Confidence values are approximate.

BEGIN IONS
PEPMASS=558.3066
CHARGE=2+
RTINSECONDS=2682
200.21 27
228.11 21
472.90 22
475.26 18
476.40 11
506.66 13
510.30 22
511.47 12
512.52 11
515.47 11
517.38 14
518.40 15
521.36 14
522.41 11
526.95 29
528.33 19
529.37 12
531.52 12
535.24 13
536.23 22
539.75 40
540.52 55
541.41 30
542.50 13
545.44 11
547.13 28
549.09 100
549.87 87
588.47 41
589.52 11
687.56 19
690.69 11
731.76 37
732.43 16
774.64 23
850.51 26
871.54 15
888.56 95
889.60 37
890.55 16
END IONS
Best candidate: NINSVIDNVK (very strong)
Elemental formula: C47H82N14O17
Monoisotopic mass: 1114.5982 Da
Intensity explained: 43%
Assignments: a2 200.21, b2 228.11, y4 475.26, b5-H2O 510.30, b5 528.33, precursor-H2O²⁺ 549.09, y5 588.47, y5+i 589.52, y6 687.56, y7 774.64, y8-NH3 871.54, y8 888.56, y8+i 889.60

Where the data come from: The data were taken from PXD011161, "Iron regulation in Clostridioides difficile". Organism of origin: Clostridioides difficile 050-P50-2011. Recorded for this sample: material: cells (cytoplasmic proteome); genotype: wild type; treatment: high iron; dose: 15 µM iron; time: exponential growth phase; medium: Clostridium difficile minimal medium (CDMM). Digestion was done with trypsin. MS/MS on LTQ Orbitrap Elite, fragmentation by CID. Fragment masses are of low resolution, good to about 0.5 m/z.